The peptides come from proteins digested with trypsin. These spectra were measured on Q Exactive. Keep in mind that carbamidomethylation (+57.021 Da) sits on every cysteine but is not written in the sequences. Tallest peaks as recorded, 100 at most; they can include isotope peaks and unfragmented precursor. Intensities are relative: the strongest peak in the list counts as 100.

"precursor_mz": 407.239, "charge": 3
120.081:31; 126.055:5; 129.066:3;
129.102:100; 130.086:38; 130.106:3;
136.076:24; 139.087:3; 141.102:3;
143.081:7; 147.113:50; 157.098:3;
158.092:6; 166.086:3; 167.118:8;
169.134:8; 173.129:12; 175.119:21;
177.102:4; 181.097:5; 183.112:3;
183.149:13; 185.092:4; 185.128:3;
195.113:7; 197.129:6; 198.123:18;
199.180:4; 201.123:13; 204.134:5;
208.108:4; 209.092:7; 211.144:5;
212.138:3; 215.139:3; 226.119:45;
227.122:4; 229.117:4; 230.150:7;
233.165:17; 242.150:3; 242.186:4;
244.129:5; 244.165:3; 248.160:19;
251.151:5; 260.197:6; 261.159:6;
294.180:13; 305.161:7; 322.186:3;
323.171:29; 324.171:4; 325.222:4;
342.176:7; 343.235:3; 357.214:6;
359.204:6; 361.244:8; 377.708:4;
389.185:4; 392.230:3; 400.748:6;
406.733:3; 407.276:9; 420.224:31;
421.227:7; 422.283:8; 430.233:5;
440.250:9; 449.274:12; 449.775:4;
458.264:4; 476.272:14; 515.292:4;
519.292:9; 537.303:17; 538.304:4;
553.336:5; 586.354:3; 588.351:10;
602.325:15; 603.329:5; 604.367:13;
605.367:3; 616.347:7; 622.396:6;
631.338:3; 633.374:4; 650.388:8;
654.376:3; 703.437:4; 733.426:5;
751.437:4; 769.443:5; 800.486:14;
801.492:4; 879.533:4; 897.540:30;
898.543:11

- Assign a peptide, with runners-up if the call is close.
  PPQPPVKDITK (near certain, 99%)

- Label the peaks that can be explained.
  y1-H2O (129.102), y1-NH3 (130.086), y1-H2O M+1 (130.106), y1 (147.113), a2 (167.118), b2-H2O (177.102), b2 (195.113), y2-H2O (230.150), y2 (248.160), int. PPV (294.180), b3-H2O (305.161), b3 (323.171), b3 M+1 (324.171), int. PVK (325.222), y3-H2O (343.235), int. KDI (357.214), y3 (361.244), a4 (392.230), y7++ (400.748), b4 (420.224), b4 M+1 (421.227), b8++ (430.233), int. PVKD (440.250), y8++ (449.274), y8++ M+1 (449.775), y4-H2O (458.264), y4 (476.272), int. PQPPV (519.292), b10++ (537.303), int. PVKDI (553.336), y5-H2O (586.354), a6 (588.351), y5 (604.367), y5 M+1 (605.367), b6 (616.347), int. PPVKDI (650.388), y6 (703.437), y7 (800.486), y7 M+1 (801.492), y8-H2O (879.533), y8 (897.540), y8 M+1 (898.543)

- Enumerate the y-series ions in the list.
  y1, y2, y3, y4, y5, y6, y7 and y8.

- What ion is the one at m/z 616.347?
  The peak at m/z 616.347 belongs to b6, i.e. the first 6 residues (PPQPPV), charge 1+.

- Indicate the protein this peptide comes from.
  Glycine reductase complex selenoprotein GrdB2 (grdB-2, Q73KU8), residues 215 to 225.

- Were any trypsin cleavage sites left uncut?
  n = 1; after K7.